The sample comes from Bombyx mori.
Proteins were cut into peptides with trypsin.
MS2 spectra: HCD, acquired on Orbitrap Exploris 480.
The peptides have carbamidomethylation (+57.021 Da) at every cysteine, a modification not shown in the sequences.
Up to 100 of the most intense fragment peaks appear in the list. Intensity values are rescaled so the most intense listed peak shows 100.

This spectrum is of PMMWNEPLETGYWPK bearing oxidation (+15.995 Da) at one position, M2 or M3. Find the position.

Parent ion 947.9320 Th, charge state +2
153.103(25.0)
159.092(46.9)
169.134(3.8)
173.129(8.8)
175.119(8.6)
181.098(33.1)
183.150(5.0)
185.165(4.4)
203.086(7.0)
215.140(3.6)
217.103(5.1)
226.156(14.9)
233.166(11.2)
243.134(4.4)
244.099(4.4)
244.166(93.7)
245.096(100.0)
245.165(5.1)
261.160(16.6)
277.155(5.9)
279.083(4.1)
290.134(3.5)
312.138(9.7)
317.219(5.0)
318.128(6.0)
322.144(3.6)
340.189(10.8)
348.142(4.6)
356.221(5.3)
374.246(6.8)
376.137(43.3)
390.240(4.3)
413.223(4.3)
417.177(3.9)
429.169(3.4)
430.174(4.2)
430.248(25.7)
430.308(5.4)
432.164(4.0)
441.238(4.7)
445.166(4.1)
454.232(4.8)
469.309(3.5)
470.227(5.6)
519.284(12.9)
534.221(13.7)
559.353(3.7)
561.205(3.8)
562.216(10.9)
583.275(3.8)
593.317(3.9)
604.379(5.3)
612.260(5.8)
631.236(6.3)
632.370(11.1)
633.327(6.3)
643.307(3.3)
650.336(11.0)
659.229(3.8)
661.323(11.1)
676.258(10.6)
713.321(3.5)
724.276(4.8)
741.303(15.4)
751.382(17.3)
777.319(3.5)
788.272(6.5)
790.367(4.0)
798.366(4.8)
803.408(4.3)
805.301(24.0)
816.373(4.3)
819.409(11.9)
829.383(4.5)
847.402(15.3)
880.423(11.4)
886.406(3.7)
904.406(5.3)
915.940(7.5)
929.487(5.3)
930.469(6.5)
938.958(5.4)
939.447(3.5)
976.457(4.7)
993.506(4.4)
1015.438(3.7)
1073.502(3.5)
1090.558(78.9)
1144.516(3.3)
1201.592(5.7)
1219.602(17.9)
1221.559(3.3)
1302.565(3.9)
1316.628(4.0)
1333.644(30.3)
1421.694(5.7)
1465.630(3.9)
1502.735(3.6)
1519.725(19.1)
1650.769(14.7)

The site is M2, that is, PM[Oxidation]MWNEPLETGYWPK. Judged by b2 at 245.096 and y13 at 1650.769, the fit is to M2 and not to M3.

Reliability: 0.90
Alternatives: P[Oxidation]MMWNEPLETGYWPK	0.05
Identified fragments under the best match: 159.092: W immonium | 181.098: b2-CH4SO | 215.140: internal-LE-CO | 217.103: a2 | 226.156: y2-H2O | 243.134: internal-LE | 244.166: y2 | 245.096: b2 | 279.083: internal-M[Oxidation]M | 290.134: internal-MW-CO | 312.138: b3-CH4SO | 318.128: internal-MW | 340.189: internal-EPL | 348.142: a3 | 376.137: b3 | 413.223: y3-NH3 | 430.174: internal-WNE | 430.248: y3 | 441.238: internal-PLET | 454.232: internal-NEPL | 534.221: a4 | 562.216: b4 | 593.317: y4 | 612.260: b5-CH4SO | 650.336: y5 | 659.229: b5-NH3 | 661.323: internal-PLETGY | 676.258: b5 | 741.303: b6-CH4SO | 751.382: y6 | 788.272: b6-NH3 | 805.301: b6 | 880.423: y7 | 993.506: y8 | 1015.438: b8 | 1090.558: y9 | 1201.592: y10-H2O | 1219.602: y10 | 1302.565: b11 | 1316.628: y11-NH3 | 1333.644: y11 | 1465.630: b12 | 1519.725: y12 | 1650.769: y13